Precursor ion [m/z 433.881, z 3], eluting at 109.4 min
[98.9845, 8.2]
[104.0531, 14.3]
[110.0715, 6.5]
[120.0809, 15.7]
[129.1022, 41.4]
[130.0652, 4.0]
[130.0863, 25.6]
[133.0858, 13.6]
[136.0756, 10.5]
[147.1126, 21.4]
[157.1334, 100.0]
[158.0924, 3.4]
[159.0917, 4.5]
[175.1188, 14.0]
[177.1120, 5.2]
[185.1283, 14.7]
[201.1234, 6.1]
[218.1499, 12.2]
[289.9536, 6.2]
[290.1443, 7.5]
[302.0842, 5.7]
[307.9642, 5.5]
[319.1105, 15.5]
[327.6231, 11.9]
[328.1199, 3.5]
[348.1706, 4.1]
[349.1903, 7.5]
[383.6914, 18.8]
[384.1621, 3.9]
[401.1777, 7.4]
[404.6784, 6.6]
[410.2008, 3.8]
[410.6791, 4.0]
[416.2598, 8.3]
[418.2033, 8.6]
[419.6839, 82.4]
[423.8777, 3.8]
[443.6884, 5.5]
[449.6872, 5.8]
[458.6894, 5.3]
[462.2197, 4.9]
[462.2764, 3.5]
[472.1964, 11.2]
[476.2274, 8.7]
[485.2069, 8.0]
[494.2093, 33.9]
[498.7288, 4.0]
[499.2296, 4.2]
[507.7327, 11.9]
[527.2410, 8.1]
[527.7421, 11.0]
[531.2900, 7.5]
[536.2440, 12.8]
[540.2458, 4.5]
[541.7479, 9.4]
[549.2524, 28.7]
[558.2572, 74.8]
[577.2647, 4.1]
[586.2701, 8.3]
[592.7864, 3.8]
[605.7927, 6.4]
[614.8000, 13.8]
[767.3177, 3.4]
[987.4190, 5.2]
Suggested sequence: DIFAM[+15.9949]EYGIPK (60%)
Precursor neutral mass: 1298.621 Da
Explained peaks: imm M at 104.05; imm F at 120.08; y1-H2O+ at 129.10; y1-NH3+ at 130.09; imm Y at 136.08; y1+ at 147.11; a2+ at 201.12; y7-H2O++ at 418.20; y9-NH3++ at 527.74

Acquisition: Species in the dataset: Homo sapiens and Mus musculus. The protease here was trypsin. Instrument | Q Exactive.